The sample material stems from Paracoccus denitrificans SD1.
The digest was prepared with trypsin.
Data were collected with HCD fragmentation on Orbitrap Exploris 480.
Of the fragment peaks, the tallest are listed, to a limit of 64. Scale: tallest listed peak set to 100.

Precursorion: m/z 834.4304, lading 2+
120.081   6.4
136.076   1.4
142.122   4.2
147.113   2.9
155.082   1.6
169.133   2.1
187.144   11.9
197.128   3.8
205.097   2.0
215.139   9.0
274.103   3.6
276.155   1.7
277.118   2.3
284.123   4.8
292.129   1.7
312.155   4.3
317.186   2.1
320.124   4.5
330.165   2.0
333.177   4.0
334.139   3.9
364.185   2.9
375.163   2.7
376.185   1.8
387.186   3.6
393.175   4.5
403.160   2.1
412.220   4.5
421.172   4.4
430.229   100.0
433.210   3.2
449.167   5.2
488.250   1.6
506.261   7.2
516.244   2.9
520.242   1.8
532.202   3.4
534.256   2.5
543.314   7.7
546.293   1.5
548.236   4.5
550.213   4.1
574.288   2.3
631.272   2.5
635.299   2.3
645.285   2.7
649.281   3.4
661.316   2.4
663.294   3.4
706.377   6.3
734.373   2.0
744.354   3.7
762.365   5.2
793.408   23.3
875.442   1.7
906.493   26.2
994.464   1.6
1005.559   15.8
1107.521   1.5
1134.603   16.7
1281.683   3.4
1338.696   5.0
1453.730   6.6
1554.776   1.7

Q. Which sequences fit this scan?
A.
- LTN[Deamidated]GFEVISYIPGEK, probability 99%

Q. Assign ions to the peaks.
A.
ion	m/z
imm. F	120.081
imm. Y	136.076
y1	147.113
internal PG	155.082
a2	187.144
b2-H2O	197.128
internal GF	205.097
b2	215.139
internal TN[Deamidated]G	274.103
y2	276.155
internal FE	277.118
internal PGE	284.123
b3-H2O	312.155
internal N[Deamidated]GF	320.124
b3	330.165
y3	333.177
internal GFE	334.139
internal ISY	364.185
internal FEV	376.185
b4	387.186
y4-H2O	412.220
internal TN[Deamidated]GF	421.172
y4	430.229
internal GFEV	433.210
internal N[Deamidated]GFE	449.167
a5	506.261
b5-H2O	516.244
b5	534.256
y5	543.314
a6	635.299
b6-H2O	645.285
b6	663.294
y6	706.377
a7	734.373
b7-H2O	744.354
b7	762.365
y7	793.408
b8	875.442
y8	906.493
y9	1005.559
y10	1134.603
y11	1281.683
y12	1338.696
y13	1453.730
y14	1554.776

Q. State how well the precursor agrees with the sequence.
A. Theoretical m/z 834.4300; mass error +0.5 ppm.